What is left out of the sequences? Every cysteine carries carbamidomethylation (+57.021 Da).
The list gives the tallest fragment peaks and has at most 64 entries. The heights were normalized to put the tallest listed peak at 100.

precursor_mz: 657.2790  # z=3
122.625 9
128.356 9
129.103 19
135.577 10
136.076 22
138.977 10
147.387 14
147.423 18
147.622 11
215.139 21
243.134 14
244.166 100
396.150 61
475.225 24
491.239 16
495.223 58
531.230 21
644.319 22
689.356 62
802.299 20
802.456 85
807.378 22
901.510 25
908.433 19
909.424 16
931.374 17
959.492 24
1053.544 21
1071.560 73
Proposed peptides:
  ERNMLYTMEHECNDK (confidence 90%)
PTMs: only the fixed ones; Mass error: +1.2 ppm; Cleavages seen: 5 of 14; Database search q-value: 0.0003; Precursor neutral mass: 1968.815 Da; Residues whose order the peaks leave open: E1-M4, E9-K15
Fragment annotation: 644.319 [b5], 136.076 [Imm-Y], 807.378 [b6], 531.230 [b4], 908.433 [b7], 129.103 [y1-H2O], 931.374 [y7]

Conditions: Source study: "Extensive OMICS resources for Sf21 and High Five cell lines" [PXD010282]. Organisms in this study: Spodoptera frugiperda and Trichoplusia ni. Enzyme: trypsin. Multiply charged fragments may be listed at their singly charged m/z, since the data were charge-deconvoluted.